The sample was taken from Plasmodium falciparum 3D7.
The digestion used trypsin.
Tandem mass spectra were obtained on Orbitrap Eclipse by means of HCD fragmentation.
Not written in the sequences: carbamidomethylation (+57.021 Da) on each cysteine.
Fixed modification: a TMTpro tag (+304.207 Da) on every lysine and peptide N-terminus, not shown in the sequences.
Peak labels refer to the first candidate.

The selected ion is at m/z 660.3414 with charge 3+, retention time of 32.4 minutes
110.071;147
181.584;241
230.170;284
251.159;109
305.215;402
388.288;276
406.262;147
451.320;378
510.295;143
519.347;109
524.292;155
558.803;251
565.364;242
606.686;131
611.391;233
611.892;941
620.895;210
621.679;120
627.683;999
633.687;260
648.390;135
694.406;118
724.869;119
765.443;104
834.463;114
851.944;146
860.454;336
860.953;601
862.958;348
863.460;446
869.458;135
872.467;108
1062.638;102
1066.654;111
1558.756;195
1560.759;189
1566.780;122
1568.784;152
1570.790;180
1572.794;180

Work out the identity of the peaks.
{"305.215": "intact tag", "406.262": "b1", "451.320": "y1", "519.347": "b2", "524.292": "b6++", "558.803": "b7-H3PO4++", "565.364": "y2", "627.683": "p-H3PO4+++", "648.390": "b3", "694.406": "y3", "765.443": "y4", "834.463": "y5-H3PO4"}

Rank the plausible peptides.
- TIERNES(+79.97)AENK (secure)

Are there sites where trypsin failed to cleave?
1, on the C-terminal side of R4.

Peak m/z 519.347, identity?
You are looking at b2 at m/z 519.347, which corresponds to the first 2 residues (TI), charge 1+.